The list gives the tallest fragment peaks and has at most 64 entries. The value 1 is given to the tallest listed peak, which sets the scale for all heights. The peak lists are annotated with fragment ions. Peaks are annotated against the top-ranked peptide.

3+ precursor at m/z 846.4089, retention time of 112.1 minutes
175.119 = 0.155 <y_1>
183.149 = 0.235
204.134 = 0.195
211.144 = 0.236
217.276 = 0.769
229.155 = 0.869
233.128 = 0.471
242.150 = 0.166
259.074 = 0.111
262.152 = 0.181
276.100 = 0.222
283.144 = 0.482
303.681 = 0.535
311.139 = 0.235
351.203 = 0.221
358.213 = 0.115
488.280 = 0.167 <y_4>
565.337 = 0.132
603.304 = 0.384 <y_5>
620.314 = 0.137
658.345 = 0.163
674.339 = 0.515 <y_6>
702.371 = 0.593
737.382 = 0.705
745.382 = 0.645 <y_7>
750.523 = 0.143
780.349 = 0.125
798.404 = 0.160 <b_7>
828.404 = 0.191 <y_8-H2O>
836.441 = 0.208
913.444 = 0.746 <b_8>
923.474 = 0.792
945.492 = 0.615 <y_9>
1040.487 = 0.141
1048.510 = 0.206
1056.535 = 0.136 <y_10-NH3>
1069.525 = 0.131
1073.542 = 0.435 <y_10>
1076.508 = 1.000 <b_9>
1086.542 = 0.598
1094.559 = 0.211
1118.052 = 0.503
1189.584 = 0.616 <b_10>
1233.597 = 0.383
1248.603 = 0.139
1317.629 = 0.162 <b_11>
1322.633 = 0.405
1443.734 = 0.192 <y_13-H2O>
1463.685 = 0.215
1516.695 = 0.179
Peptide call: FLASHELDYIQM(ox)QVTAADEALR [0.90]
Molecular formula: C111H173N29O37S
Precursor mass error: -8.6 ppm
Explained intensity: 35%
Cleavages seen: 12 of 21
Protein: Glucose-6-phosphate isomerase (pgi, Q9X670)
Order not shown by the fragments: F1-L7, V14-T15, E19-L21
Probable co-eluting peptide: FKQVNAYATAPLFYSVGDTLFGK/3 at m/z 846.45, with y_2 at 204.134, y_3 at 351.203, y_7 at 737.382, y_8 at 836.441, y_9 at 923.474, y_10 at 1086.542, b_10 at 1094.559

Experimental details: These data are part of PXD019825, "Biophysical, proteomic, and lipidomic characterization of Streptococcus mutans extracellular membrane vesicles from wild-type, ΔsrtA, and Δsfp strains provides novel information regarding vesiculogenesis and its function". The sample under study is from Streptococcus mutans serotype C. Recorded for this sample: material: cytoplasmic membrane; medium: Terleckyj defined medium; genotype: wild type. Protease for the digest: trypsin. Analysis was carried out on Q Exactive HF.